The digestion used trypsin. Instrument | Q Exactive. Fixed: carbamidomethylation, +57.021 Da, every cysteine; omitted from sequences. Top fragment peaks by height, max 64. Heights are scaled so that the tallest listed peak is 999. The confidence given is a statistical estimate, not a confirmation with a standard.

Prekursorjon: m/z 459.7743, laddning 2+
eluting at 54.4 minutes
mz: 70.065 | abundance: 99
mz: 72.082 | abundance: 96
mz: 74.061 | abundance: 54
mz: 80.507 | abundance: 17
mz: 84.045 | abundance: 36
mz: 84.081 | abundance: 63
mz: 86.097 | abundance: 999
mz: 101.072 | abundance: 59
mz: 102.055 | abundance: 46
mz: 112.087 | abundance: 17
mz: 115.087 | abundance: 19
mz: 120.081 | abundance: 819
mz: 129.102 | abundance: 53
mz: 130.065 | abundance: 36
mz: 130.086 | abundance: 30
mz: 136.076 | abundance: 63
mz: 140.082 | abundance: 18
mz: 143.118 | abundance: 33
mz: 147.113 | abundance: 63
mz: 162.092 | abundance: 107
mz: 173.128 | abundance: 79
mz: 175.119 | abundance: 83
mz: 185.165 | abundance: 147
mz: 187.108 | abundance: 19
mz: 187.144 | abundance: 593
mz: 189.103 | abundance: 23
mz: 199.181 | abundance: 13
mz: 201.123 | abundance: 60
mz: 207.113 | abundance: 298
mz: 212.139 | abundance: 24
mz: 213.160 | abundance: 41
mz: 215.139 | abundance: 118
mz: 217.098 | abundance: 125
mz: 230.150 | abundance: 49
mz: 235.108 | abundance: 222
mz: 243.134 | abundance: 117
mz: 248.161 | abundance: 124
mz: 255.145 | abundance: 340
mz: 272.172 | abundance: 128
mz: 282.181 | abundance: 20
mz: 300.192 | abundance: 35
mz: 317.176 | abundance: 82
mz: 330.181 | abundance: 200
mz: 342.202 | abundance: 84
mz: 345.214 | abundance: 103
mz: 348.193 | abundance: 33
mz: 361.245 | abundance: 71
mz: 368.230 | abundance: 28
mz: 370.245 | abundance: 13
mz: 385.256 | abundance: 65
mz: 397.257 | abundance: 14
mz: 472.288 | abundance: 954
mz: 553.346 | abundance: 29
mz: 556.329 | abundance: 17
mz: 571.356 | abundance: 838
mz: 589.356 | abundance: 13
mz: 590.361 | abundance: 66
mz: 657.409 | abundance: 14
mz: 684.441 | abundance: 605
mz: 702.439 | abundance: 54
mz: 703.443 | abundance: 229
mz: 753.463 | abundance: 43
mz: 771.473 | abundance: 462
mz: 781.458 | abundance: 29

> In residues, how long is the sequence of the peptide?
A total of 8 residues.

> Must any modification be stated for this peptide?
Negative.

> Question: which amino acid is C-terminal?
Residue: arginine (R).

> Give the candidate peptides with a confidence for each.
FSLVSLPR
Est. probability: 99%
Could also be: none in contention

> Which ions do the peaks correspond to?
  86.097 imm L/I
  472.288 y4
  571.356 y5
  120.081 imm F
  684.441 y6
  771.473 y7
  255.145 y2-NH3
  207.113 a2
  235.108 b2
  330.181 b3-H2O
  185.165 internal-LV-CO
  272.172 y2
  217.098 b2-H2O
  70.065 imm P
  72.082 imm V
  175.119 y1
  173.128 internal-SL-CO
  385.256 y3
  201.123 internal-SL
  753.463 y7-H2O
  213.160 internal-LV
  300.192 internal-SLV
  348.193 b3
  553.346 y5-H2O
  368.230 y3-NH3
  282.181 internal-SLV-H2O
  187.108 internal-VS
  112.087 imm R-NH3

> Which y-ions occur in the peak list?
y1, y2, y3, y4, y5, y6 and y7.

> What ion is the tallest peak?
The ion imm L/I gives the peak at m/z 86.097; it corresponds to the immonium ion of leucine or isoleucine.

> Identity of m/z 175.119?
m/z 175.119 represents y1, namely the last residue (R), charge 1+.